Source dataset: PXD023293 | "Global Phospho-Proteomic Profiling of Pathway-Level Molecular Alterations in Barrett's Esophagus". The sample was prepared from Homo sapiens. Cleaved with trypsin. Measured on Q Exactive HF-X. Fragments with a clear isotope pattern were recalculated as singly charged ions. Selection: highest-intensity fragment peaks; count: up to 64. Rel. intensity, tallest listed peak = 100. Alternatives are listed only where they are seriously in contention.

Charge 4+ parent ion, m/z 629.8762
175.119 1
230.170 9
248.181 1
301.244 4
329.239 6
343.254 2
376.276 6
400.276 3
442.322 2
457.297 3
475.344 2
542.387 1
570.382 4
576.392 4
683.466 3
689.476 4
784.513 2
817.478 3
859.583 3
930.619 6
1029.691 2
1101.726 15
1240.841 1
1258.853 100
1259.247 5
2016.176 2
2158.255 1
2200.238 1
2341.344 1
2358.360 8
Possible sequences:
#1 (tmt)-LLNLTERQVK(tmt)IWFQNR: strong
Modified residues: a TMT 6/10/11-plex tag on the N-terminus and a TMT 6/10/11-plex tag on K10 | Matched intensity: 11% | Bonds covered: 5 of 15
Fragment assignments: tag ion at 230.170, b3 at 570.382, b4 at 683.466, b1 at 343.254, b5 at 784.513, a3 at 542.387, y1 at 175.119